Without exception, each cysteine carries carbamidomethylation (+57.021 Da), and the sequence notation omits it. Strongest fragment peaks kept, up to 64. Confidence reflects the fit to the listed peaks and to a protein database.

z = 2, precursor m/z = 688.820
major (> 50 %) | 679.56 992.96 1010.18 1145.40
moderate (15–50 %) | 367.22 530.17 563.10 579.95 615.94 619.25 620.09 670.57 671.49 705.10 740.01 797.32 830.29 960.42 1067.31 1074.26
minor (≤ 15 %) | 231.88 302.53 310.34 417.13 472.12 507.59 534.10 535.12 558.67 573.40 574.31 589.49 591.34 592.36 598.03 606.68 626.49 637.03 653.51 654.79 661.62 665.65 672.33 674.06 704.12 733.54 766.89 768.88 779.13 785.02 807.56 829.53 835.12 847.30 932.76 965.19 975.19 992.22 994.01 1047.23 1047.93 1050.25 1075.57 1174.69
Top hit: ACANYGPLYGKY
How sure: almost certain
Chemical formula: C63H89N15O18S
Monoisotopic mass: 1375.6231 Da
Backbone bonds with an ion: 9 of 11
Protein match: L-fucose isomerase (fucI, B2UN39)
Location: 581-592
Organism: Akkermansia muciniphila
Precursor neutral mass: 1375.625 Da
Order taken from the database: P7-L8, K11-Y12
Labelled peaks: 1145.40: y10, 1010.18: b9, 679.56: prec-H2O^2, 797.32: y7, 579.95: b5, 367.22: y3, 960.42: y8, 1074.26: y9, 530.17: y4, 830.29: b8-NH3, 620.09: b6-NH3, 563.10: b5-NH3, 740.01: y6, 1067.31: b10, 847.30: b8, 653.51: y11^2, 992.22: b9-H2O, 1050.25: b10-NH3, 573.40: y10^2, 637.03: b6, 231.88: b2, 417.13: b4

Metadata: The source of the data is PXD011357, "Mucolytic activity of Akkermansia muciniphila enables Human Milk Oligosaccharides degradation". The sample was prepared from Akkermansia muciniphila ATCC BAA-835. The sample: strain: Muc T (ATCC BAA-835); material: cells; genotype: wild type; medium: basal medium with 0.5% purified mucin; time: 15 h. Proteins were proteolysed with trypsin. Acquisition: CID on LTQ Orbitrap. Expect fragment mass errors of up to 0.5 m/z.